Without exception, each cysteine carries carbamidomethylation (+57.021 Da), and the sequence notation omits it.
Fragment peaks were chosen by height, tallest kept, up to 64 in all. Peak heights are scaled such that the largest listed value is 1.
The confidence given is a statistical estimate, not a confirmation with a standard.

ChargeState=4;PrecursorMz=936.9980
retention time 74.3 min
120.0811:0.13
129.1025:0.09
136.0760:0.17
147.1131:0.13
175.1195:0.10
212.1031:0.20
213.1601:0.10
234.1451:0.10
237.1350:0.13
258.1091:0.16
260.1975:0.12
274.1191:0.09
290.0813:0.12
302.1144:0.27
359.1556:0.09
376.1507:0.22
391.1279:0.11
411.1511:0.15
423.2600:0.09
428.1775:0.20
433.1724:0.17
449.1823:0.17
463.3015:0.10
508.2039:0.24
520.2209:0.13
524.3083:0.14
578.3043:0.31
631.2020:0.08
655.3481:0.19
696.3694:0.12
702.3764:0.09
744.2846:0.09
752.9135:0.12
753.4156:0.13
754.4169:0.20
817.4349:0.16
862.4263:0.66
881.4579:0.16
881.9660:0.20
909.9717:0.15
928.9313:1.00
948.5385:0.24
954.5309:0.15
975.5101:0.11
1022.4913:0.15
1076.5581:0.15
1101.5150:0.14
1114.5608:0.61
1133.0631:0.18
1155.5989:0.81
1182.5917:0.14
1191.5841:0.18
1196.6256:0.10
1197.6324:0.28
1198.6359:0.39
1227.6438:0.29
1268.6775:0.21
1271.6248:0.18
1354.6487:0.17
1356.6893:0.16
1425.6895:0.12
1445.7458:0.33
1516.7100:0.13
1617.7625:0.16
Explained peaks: 147.1131 [y1 +K]; 702.3764 [y7]; 1155.5989 [y12]; 578.3043 [y12++]; 1268.6775 [y13 +L]; 237.1350 [b2 +HV]; 463.3015 [b4 +II]; 696.3694 [b13++]; 752.9135 [b14++ +L]; 1133.0631 [b21++]; 129.1025 [y1-H2O]; 136.0760 [immonium Y]; 753.4156 [b14++ 13C]
Possible identities:
1. HVIIKPDMGIDTALKQ(deam)GPYDAVILPGGLEGAENLAK: 50%
2. HVIIKPDMGIDTALKQGPYDAVILPGGLEGAENLAK with an M+1 precursor: 35%
A deamidated peptide is hard to tell from a heavier isotope of the unmodified one.
Source protein: Protein/nucleic acid deglycase DJ-1-like (LOC116308103, A0A6P8J3W3); Location: 51-86

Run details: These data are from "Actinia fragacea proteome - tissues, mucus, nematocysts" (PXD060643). Taxonomy: Actinia fragacea. Experimental condition: extract: SDT buffer protein extract, trypsin digest. Protein digestion was performed with trypsin. Precursors were fragmented using HCD; instrument: Q Exactive HF.